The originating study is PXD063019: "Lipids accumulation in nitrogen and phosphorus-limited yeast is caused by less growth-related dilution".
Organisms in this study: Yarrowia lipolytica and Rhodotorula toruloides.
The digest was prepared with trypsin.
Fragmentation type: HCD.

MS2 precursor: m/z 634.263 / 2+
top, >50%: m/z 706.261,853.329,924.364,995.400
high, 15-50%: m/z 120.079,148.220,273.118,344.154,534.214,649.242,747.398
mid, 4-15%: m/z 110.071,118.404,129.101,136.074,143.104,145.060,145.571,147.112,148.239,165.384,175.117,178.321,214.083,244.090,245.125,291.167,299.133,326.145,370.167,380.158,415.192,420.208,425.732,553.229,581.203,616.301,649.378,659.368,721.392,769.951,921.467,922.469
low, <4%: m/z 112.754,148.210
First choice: SGQAAFGN[Deamidated]MC[Nethylmaleimide]R
Chance of being right: 99%
PTMs: deamidation on N8 and N-ethylmaleimide on C10; Theoretical neutral mass: 1266.5121 Da; Share of listed intensity explained: 65%; Backbone bonds with an ion: 8 of 10
Annotation:
853.329 → y_6
924.364 → y_7
706.261 → y_5
995.400 → y_8
273.118 → b_3
534.214 → y_3
344.154 → b_4
649.242 → y_4
120.079 → imm F
415.192 → b_5
145.060 → b_2
175.117 → y_1
326.145 → b_4-H2O
245.125 → a_3